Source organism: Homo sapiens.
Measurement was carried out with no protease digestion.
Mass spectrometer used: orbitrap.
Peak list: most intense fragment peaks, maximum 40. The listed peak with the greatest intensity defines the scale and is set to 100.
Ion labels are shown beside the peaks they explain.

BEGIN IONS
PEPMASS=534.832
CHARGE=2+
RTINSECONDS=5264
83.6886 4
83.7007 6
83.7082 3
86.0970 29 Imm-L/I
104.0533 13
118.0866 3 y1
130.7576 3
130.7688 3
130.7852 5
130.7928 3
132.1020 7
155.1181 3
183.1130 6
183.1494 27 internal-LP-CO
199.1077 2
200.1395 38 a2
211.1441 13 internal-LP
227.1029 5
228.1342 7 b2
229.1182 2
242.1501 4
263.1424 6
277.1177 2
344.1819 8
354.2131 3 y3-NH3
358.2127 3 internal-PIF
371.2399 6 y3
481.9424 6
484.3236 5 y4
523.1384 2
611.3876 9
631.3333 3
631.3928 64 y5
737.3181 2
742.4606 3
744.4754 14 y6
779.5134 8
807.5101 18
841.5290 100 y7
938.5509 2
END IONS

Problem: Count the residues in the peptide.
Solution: Length: 9 residues.

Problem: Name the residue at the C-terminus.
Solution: Valine (V).

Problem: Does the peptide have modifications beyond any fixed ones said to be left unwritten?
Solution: No modification to report.

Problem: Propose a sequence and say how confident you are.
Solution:
1. NLPIFLPRV: 99%

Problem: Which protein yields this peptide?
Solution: Melanophilin (MLPH, Q9BV36), residues 511 to 519.

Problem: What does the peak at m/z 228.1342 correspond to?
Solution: m/z 228.1342 is b2: the first 2 residues (NL), charge 1+.

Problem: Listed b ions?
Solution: b2.